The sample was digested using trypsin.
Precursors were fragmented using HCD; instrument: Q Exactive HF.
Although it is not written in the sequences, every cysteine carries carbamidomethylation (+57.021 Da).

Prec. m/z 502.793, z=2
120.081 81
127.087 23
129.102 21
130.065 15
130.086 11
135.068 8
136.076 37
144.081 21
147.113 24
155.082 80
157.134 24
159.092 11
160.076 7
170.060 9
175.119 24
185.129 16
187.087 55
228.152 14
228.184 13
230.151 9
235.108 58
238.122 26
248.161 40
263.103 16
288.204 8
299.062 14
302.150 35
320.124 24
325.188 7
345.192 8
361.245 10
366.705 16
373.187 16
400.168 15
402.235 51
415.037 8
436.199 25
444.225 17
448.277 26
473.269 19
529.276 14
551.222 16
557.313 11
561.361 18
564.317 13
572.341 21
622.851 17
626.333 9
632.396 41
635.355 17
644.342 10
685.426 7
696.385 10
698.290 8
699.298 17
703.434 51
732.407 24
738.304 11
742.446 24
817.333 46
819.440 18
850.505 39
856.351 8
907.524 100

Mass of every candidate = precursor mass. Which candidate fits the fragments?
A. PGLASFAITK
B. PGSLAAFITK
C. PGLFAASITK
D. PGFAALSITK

Candidate D. Count the b and y ions that match: 7 for A, 7 for B, 9 for C and 15 for D.

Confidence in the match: confident
Ions assigned: 120.08: immonium F; 127.09: a2; 129.10: y1-H2O; 130.09: y1-NH3; 147.11: y1; 155.08: b2; 157.13: int AL-CO; 185.13: int AL; 230.15: y2-H2O; 248.16: y2; 302.15: b3; 345.19: a4; 361.25: y3; 373.19: b4; 444.23: b5; 448.28: y4; 557.31: b6; 561.36: y5; 626.33: b7-H2O; 632.40: y6; 644.34: b7; 685.43: y7-H2O; 703.43: y7; 850.51: y8; 907.52: y9